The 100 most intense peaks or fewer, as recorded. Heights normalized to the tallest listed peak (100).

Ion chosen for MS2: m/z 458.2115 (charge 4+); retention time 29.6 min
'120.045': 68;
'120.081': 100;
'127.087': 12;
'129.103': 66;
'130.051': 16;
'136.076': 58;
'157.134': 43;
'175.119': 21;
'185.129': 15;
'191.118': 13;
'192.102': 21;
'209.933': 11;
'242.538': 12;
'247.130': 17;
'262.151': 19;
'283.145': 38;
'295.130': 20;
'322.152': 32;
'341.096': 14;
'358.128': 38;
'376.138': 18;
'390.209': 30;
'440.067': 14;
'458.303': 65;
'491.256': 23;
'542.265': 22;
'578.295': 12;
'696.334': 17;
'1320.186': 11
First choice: ALPHHM[Oxidation]ESFDASTQSR
Probability correct: 0.90
Alternative assignments: none close
Elemental formula: C76H116N24O27S
Calculated monoisotopic mass: 1828.8162 Da
Explained intensity: 31%
Cleavages seen: 6 of 15
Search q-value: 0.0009
Peak identities: y1 175.119; y2 262.151; y3 390.209; y4 491.256; y5 578.295; b2 185.129; a2 157.134; imm(F) 120.081

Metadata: Sample conditions: material: conidial surface peptides (trypsin shaving); medium: potato dextrose agar. enzyme=trypsin. The measurements were made on Q Exactive HF.